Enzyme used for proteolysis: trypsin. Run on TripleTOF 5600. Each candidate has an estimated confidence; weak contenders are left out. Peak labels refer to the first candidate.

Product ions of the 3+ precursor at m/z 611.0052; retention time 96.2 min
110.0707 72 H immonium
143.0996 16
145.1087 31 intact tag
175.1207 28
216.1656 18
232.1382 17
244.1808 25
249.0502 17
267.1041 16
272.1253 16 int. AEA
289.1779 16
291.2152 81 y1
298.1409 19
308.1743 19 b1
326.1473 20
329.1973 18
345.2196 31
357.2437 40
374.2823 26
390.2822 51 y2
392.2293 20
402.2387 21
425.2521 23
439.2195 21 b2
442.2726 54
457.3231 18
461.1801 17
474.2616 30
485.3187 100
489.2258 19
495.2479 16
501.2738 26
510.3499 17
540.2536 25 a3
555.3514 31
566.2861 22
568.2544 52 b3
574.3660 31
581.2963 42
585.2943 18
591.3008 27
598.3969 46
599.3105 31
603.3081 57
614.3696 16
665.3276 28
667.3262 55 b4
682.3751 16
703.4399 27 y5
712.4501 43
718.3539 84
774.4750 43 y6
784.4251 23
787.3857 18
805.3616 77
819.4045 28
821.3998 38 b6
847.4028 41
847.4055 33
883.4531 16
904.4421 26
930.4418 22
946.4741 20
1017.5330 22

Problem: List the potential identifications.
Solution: (+144.10)-YMEVPGHVAEAIVK(+144.10), probability 99%

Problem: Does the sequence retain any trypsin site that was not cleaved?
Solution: Zero.

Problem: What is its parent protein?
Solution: Elongation factor G (fusA, B5ELX6), residues 682 to 695.